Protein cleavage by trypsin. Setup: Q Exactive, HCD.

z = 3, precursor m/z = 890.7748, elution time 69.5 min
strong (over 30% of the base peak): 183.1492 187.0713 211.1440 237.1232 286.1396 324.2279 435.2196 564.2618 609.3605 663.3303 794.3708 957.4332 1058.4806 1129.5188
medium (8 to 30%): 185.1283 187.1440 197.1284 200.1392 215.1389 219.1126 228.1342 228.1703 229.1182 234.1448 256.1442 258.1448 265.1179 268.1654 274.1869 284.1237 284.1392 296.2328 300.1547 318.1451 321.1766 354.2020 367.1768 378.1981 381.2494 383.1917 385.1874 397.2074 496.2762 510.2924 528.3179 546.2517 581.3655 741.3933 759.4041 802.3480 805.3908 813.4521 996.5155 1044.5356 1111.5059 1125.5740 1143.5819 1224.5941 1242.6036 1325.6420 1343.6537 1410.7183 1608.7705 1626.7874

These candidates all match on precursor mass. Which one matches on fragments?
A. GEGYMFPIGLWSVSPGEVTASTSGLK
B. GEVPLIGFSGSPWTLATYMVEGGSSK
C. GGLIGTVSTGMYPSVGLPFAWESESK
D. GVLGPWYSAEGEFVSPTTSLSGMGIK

The answer is B, GEVPLIGFSGSPWTLATYMVEGGSSK. Per candidate, the matched b and y ions number 2 for A, 20 for B, 2 for C and 0 for D.

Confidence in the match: 0.99
Matched peaks: 234.1448 (y2); 321.1766 (y3); 378.1981 (y4); 435.2196 (y5); 564.2618 (y6); 663.3303 (y7); 794.3708 (y8); 957.4332 (y9); 1058.4806 (y10); 1129.5188 (y11); 1242.6036 (y12); 1343.6537 (y13); 1626.7874 (y15); 187.0713 (b2); 286.1396 (b3); 383.1917 (b4); 496.2762 (b5); 609.3605 (b6); 813.4521 (b8); 1044.5356 (b11); 546.2517 (y6-H2O); 1111.5059 (y11-H2O); 1224.5941 (y12-H2O); 1325.6420 (y13-H2O); 1608.7705 (y15-H2O); 258.1448 (a3); 581.3655 (a6); 183.1492 (internal PL-CO); 185.1283 (internal LA); 187.1440 (internal TL-CO); 197.1284 (internal VP); 211.1440 (internal PL); 215.1389 (internal TL); 229.1182 (internal EV); 237.1232 (internal TY-CO); 256.1442 (internal PW-CO); 265.1179 (internal TY); 284.1392 (internal PW); 324.2279 (internal PLI); 367.1768 (internal PWT-H2O); 381.2494 (internal PLIG); 385.1874 (internal PWT); 528.3179 (internal PLIGF)